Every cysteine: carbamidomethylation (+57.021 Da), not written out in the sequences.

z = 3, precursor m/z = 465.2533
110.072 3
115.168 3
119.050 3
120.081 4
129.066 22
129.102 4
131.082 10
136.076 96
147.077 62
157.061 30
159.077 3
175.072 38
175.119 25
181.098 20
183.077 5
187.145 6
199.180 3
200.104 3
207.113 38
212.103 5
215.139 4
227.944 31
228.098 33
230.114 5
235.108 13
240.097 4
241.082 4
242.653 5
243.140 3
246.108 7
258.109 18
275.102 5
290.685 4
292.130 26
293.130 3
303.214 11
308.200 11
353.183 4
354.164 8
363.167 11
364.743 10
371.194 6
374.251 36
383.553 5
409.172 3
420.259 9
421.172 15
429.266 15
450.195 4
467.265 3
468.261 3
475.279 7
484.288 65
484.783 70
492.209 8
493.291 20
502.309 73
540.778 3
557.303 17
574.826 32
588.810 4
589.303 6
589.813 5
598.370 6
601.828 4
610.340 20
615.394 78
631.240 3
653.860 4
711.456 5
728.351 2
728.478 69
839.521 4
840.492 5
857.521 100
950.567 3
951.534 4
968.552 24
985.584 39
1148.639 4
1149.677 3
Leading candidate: SSAYQELLQAKR
Probability: 0.99
Theoretical neutral mass: 1392.7361 Da; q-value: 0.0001; Protein: Regulator of G-protein signaling 7 (Rgs7, O54829); Protein positions: 441-452; Protein's organism: Mus musculus; Stretches of unproven order: none
Identified fragments: 857.521 is y7 | 136.076 is Y immonium | 615.394 is y5 | 502.309 is y4 | 484.783 is y8-NH3^2 | 728.478 is y6 | 484.288 is y8-H2O^2 | 147.077 is a2 | 985.584 is y8 | 207.113 is internal AY-CO | 175.072 is b2 | 374.251 is y3 | 228.098 is b3-H2O | 574.826 is y9^2 | 157.061 is b2-H2O | 292.130 is internal YQ | 175.119 is y1 | 968.552 is y8-NH3 | 493.291 is y8^2 | 610.340 is y10^2 | 258.109 is internal QE | 429.266 is y7^2 | 421.172 is internal YQE | 235.108 is internal AY | 303.214 is y2 | 363.167 is internal AYQ | 308.200 is y5^2 | 364.743 is y6^2 | 131.082 is internal SA-CO | 420.259 is y7-H2O^2 | 492.209 is internal AYQE | 246.108 is b3 | 598.370 is y5-NH3 | 371.194 is internal QEL | 840.492 is y7-NH3 | 230.114 is internal QE-CO | 383.553 is y9^3 | 711.456 is y6-NH3 | 353.183 is internal QEL-H2O | 653.860 is y11^2 | 1148.639 is y9 | 450.195 is internal SAYQ | 601.828 is y10-NH3^2 | 240.097 is internal QE-H2O | 409.172 is b4 | 200.104 is internal QA | 159.077 is internal SA

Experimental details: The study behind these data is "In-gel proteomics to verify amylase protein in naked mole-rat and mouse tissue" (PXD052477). Species in the dataset: Mus musculus and Heterocephalus glaber. Conditions of this sample: extract: in-gel tryptic digest. The proteins had been digested by trypsin. Mass spectrometer Orbitrap Exploris 480, fragmentation HCD.